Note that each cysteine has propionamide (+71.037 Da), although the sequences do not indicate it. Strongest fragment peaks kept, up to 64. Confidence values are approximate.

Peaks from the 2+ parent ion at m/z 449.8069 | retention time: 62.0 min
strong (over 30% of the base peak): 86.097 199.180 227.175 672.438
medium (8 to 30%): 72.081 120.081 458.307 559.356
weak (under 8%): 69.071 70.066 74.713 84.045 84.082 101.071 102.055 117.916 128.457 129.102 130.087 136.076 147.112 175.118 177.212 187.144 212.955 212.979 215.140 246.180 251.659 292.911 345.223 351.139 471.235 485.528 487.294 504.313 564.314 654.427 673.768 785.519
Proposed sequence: ILLTLGLR, 99%
Precursor mass error: -2.1 ppm | Explained intensity: 72% | Stretches of unproven order: G6-L7
Annotated peaks: 175.118 is y1, 345.223 is y3, 458.307 is y4, 559.356 is y5, 672.438 is y6, 785.519 is y7, 227.175 is b2, 654.427 is y6-H2O, 199.180 is a2, 187.144 is internal LT-CO, 215.140 is internal LT, 86.097 is L/I immonium

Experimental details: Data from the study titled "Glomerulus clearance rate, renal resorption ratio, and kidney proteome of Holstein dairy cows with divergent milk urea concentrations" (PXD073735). The sample was taken from Bos taurus. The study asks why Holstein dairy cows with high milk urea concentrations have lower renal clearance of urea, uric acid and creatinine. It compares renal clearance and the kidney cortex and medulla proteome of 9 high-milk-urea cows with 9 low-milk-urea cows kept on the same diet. Experimental condition: strain: German Holstein; material: kidney cortex and medulla; medium: total mixed ration, 15% crude protein. The protease here was trypsin. Instrument for these spectra: Q Exactive HF.